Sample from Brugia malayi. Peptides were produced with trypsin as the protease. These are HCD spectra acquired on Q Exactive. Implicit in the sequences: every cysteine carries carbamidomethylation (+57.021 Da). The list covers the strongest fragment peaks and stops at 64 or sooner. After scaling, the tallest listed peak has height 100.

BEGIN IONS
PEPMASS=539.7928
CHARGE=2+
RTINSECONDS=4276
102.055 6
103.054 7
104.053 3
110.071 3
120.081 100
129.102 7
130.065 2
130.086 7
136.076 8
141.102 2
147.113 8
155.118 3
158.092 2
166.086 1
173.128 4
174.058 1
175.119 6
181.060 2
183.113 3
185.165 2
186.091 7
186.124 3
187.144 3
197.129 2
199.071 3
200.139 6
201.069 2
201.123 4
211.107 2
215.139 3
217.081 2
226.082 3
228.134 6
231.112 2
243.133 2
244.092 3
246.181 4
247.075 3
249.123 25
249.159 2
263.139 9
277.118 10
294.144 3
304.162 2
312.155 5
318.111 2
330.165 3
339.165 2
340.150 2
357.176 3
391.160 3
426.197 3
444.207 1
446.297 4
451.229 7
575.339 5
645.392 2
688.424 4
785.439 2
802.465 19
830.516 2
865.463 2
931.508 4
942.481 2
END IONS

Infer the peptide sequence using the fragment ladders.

For the precursor at m/z 539.7928 in charge state 2+, the neutral mass is 1077.571 Da.

y series, read from the C-terminus, starting from water plus a proton (19.018):
y1 147.113: +128.095 = K
y2 246.181: +99.068 = V
y4 446.297: +200.116 = a gap that fits L/I + S, or T + V (order open)
y5 575.339: +129.042 = E
y6 688.424: +113.085 = L/I
y7 802.465: +114.041 = N
y8 931.508: +129.043 = E
End of the y ladder to MH+: 147.07 = F

b series, N-terminal end first, starting from the mass of a proton (1.007):
b2 277.118: +276.111 = a gap that fits E + F (order open)
b3 391.160: +114.042 = N

Result: FENLE<gap 200.116>VK, incomplete where a mass is shown. Any L could be I.

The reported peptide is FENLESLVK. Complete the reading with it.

The gap of 200.116 is SL, calculated 200.116.
Calculated mass 1077.571 Da; observed 1077.571 Da.

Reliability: 99%
Ions assigned:
y1+	147.11
y2+	246.18
y4+	446.30
y5+	575.34
y6+	688.42
y7+	802.47
y8+	931.51
b2+	277.12
b3+	391.16
y1-H2O+	129.10
y1-NH3+	130.09
y4-NH3++	215.14
y7-NH3+	785.44
a2+	249.12
internal SL-CO	173.13
internal SL-H2O	183.11
internal ES-H2O	199.07
internal NL-CO	200.14
internal SL	201.12
internal ES	217.08
internal EN-H2O	226.08
internal NL	228.13
internal LE	243.13
internal EN	244.09
internal LES-H2O	312.16
internal LES	330.17
internal ENL-H2O	339.17
internal ENL	357.18
internal NLES	444.21
E immonium	102.06
F immonium	120.08